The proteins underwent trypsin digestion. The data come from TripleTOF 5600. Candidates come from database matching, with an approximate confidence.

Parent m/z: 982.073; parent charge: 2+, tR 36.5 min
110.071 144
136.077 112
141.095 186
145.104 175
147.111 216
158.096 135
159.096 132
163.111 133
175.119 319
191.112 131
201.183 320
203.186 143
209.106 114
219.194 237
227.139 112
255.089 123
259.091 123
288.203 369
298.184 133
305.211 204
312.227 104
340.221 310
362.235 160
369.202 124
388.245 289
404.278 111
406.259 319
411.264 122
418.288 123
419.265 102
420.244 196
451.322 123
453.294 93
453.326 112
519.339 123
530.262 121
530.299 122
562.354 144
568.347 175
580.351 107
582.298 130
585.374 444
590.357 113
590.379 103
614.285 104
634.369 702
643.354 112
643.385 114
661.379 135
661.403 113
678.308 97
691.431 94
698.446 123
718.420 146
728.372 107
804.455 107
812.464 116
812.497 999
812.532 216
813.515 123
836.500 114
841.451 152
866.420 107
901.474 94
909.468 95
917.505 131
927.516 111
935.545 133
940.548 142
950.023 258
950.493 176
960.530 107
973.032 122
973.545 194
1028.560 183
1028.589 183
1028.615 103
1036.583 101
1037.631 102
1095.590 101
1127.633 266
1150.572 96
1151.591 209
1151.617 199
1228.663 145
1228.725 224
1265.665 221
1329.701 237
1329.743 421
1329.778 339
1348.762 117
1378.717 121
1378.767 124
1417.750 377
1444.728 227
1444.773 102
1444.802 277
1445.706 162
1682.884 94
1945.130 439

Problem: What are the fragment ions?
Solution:
y1: 175.119
y2: 288.203
tag ion: 305.211
b1: 406.259
b2: 519.339
y5-17: 568.347
y5: 585.374
b3: 634.369
y6: 698.446
y7: 812.497
y8: 927.516
b6: 935.545
parent-18^2: 973.032
parent-17^2: 973.545
y9: 1028.560
b7: 1036.583
y10: 1127.633
b8: 1151.617
b9: 1265.665
y12: 1329.743
b10: 1378.717
y13: 1444.773

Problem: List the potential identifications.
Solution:
  (+304.21)-TIDTTVTDNLPSIIR - 99%

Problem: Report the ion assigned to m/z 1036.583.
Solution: The annotation at m/z 1036.583 is b7, which stands for the first 7 residues (TIDTTVT), charge 1+.

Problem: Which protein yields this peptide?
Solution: Tubulin--tyrosine ligase-like protein 12 SET-like domain-containing protein (Ahy_A03g013834, A0A445DWA4), residues 675 to 689 (other genes whose proteins hold it: 1).